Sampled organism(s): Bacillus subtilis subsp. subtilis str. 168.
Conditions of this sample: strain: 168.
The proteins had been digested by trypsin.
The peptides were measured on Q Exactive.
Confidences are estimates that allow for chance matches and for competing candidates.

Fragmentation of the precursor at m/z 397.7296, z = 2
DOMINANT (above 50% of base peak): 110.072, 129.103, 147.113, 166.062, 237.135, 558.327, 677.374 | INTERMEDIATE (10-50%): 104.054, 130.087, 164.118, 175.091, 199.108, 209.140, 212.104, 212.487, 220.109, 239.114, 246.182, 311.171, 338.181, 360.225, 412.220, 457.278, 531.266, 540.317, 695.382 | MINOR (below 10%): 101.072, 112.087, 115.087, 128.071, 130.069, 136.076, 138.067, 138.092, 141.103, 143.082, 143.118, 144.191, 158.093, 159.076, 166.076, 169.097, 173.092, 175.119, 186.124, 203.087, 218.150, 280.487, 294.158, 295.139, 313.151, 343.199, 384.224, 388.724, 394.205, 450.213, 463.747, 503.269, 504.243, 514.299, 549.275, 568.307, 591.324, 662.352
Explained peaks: 147.113 [y1+ +K], 246.182 [y2+ +V], 360.225 [y3+ +N], 457.278 [y4+ +P], 558.327 [y5+ +T], 695.382 [y6+ +H], 237.135 [b2+ +VH], 338.181 [b3+ +T], 549.275 [b5+ +PN], 129.103 [y1-H2O+], 130.087 [y1-NH3+], 343.199 [y3-NH3+], 540.317 [y5-H2O+], 677.374 [y6-H2O+], 531.266 [b5-H2O+], 209.140 [a2+], 388.724 [p-H2O++], 199.108 [int. TP], 212.104 [int. PN], 239.114 [int. HT], 295.139 [int. TPN-H2O], 311.171 [int. PNV], 313.151 [int. TPN], 412.220 [int. TPNV], 450.213 [int. HTPN], 110.072 [immonium H]
Shortlist:
1. VHTPNVK (confident, 99%)
Modified residues: none
Formula: C35H59N11O10
Calculated mass: 793.4446 Da
Explained intensity: 71%
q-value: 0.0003
Residues whose order the peaks leave open: none